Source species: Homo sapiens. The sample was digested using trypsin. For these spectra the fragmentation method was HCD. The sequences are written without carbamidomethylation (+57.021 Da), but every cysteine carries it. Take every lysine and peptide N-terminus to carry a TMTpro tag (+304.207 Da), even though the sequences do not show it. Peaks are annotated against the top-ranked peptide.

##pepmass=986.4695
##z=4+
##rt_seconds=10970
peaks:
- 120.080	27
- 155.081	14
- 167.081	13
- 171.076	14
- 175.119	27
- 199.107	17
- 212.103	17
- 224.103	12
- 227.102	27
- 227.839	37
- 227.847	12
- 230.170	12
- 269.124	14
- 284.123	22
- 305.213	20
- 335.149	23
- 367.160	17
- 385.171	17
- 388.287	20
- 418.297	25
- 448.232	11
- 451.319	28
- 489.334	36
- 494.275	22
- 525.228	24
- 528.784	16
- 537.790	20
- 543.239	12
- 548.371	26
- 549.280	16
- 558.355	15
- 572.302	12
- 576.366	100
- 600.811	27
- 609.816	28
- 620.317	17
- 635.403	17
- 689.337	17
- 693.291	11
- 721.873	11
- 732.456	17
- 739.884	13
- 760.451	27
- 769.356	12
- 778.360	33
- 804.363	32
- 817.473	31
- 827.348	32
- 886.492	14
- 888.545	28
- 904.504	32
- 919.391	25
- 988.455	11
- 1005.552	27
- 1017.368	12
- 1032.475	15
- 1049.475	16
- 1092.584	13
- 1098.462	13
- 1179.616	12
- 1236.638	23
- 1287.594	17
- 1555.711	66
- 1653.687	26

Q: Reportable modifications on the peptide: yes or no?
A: Modified: yes (phosphorylation on S33).

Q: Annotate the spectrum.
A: 155.081 -> int. PG, 175.119 -> y1, 199.107 -> int. PE-28, 212.103 -> int. PGG, 227.102 -> int. PE, 269.124 -> int. PGGG, 284.123 -> int. PEG, 305.213 -> cleaved tag, 335.149 -> y2, 385.171 -> int. PEGT, 418.297 -> b1, 448.232 -> y3, 489.334 -> b2, 543.239 -> int. PEGTSA, 548.371 -> a3, 549.280 -> y4, 558.355 -> b3-18, 576.366 -> b3, 620.317 -> y5, 689.337 -> y6-98, 693.291 -> y12^2, 732.456 -> a5, 760.451 -> b5, 778.360 -> y16-98^2, 804.363 -> y7-98, 817.473 -> b6, 827.348 -> y16^2, 886.492 -> b7-18, 904.504 -> b7, 919.391 -> y8-98, 1005.552 -> b8, 1017.368 -> y8, 1032.475 -> y9-98, 1049.475 -> y22-98^2, 1092.584 -> b9, 1098.462 -> y22^2, 1179.616 -> b10, 1236.638 -> b11, 1287.594 -> y12-98, 1555.711 -> y16-98, 1653.687 -> y16

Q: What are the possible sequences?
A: LASPSGSTSSGLEVVAPEGTSAPGGGPGTLDDS(ph)ATICR (almost certain)

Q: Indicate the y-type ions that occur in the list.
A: y1, y2, y3, y4, y5, y8, y12, y16 and y22.

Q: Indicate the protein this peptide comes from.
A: Transcription intermediary factor 1-beta (TRIM28, Q13263), residues 592 to 629.